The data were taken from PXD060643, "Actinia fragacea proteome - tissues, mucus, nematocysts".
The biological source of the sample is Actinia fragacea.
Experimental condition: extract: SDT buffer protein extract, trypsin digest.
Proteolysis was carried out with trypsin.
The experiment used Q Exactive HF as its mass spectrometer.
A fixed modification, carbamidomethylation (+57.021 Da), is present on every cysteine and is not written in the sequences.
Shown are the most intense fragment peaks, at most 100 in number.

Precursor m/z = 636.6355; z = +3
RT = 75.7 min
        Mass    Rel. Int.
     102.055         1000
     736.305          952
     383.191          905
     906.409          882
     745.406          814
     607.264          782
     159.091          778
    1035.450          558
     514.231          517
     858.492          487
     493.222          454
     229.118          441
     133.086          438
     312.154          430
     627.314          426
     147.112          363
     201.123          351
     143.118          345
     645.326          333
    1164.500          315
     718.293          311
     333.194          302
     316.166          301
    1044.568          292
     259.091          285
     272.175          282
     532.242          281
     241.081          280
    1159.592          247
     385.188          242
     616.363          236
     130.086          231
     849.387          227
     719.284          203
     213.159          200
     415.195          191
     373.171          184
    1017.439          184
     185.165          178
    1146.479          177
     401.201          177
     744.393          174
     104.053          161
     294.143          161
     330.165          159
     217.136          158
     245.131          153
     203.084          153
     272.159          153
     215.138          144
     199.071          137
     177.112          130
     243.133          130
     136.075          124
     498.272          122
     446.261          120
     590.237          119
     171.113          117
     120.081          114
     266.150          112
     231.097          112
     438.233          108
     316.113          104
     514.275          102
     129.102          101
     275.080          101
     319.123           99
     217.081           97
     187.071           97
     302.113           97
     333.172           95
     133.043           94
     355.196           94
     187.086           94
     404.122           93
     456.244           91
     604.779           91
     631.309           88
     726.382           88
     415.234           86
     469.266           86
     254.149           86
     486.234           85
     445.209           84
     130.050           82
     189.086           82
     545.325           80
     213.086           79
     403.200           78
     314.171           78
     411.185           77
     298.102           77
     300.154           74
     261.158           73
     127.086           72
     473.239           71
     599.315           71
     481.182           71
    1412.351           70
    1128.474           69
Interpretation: ESLAMLVEEGLENCWK
Confidence: 99%
Modifications: only the fixed ones | Elemental formula: C82H130N20O28S2 | Error: +2.2 ppm | Intensity explained: 72% | Bond coverage: 14 of 15 | From protein: Alanine--glyoxylate aminotransferase (LOC116300507, A0A6P8I9I0) | Protein positions: 278-293 | Neutral mass: 1906.885 Da
Peak labels: 102.055 a1; 104.053 imm. M; 129.102 y1-18; 130.086 y1-17; 133.043 imm. C(cam); 143.118 int GL-28; 147.112 y1; 159.091 imm. W; 171.113 int GL; 185.165 int LV-28; 187.071 int EG; 189.086 a2; 199.071 b2-18; 201.123 int SL; 203.084 int AM; 213.159 int LV; 215.138 int LE-28; 217.081 b2; 217.136 int ML-28; 229.118 int VE; 231.097 int EE-28; 241.081 int EE-18; 243.133 int LE; 245.131 int ML; 254.149 int SLA-18; 259.091 int EE; 272.159 int SLA; 275.080 int NC; 298.102 int EEG-18; 300.154 int EGL; 312.154 b3-18; 316.113 int EEG; 316.166 y2-17; 330.165 b3; 333.194 y2; 383.191 b4-18; 401.201 b4; 403.200 int SLAM; 404.122 int ENC; 415.234 int AMLV; 473.239 int MLVE; 493.222 y3; 514.231 b5-18; 532.242 b5; 590.237 y4-17; 607.264 y4; 627.314 b6-18; 645.326 b6; 718.293 y5-18; 719.284 y5-17; 726.382 b7-18; 736.305 y5; 744.393 b7; 849.387 y6; 906.409 y7; 1017.439 y8-18; 1035.450 y8; 1146.479 y9-18; 1164.500 y9